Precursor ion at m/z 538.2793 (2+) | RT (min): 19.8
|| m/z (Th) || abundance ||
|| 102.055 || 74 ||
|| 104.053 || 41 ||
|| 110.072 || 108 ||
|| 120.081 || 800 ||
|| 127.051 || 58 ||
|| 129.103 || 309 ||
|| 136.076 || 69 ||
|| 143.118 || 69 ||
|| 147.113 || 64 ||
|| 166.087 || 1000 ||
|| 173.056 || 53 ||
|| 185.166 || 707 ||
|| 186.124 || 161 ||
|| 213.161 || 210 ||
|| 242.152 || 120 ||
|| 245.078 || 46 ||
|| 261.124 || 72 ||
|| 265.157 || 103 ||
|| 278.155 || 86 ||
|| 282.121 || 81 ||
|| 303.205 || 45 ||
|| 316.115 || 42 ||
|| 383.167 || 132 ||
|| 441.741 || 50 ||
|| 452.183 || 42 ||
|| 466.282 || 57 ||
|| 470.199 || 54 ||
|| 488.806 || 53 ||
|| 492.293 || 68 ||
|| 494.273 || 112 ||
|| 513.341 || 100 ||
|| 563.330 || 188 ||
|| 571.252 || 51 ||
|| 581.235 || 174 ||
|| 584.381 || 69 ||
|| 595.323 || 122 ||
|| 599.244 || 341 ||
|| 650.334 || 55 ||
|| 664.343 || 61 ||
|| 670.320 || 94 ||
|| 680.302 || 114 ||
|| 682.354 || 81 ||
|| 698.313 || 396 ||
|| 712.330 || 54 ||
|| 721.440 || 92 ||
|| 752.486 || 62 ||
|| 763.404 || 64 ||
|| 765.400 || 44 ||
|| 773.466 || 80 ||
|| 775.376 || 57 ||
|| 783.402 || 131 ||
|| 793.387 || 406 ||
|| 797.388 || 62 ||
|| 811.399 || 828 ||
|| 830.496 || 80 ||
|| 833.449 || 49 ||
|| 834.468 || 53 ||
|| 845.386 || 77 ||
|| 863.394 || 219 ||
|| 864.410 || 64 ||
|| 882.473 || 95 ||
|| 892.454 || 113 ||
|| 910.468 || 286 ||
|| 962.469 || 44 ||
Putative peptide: LVSGHTSEVF
Certainty: very strong
Elemental formula: C48H74N12O16; Calculated monoisotopic mass: 1074.5346 Da; Mass error: +8.8 ppm; Share of listed intensity explained: 60%; Cleavages seen: 7 of 9; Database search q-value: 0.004; Source protein: Fe-S oxidoreductase (SAMN02745219_03061, A0A1M6L5A7); Location: 40-49; Specificity: one end was not made by the enzyme; Order not shown by the fragments: S3-H5
Ion assignments:
102.055 E immonium
110.072 H immonium
120.081 F immonium
166.087 y1
185.166 a2
213.161 b2
265.157 y2
282.121 int SGH
383.167 int SGHT
466.282 a5
494.273 b5
595.323 b6
664.343 b7-H2O
682.354 b7
783.402 a8
793.387 b8-H2O
811.399 b8
845.386 y8-H2O
863.394 y8
882.473 a9
892.454 b9-H2O
910.468 b9
962.469 y9

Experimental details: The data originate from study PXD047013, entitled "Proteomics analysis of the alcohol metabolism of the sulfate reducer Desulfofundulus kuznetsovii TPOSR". Species of origin: Desulfofundulus sp. TPOSR. Recorded for this sample: strain: TPOSR (DSM 110707); genome: GCF_011393055.1; material: cells; treatment: methanol (20 mM) as electron donor; time: mid-exponential phase. Digestion enzyme: trypsin. Fragment spectra were generated by HCD and measured on Orbitrap Exploris 480.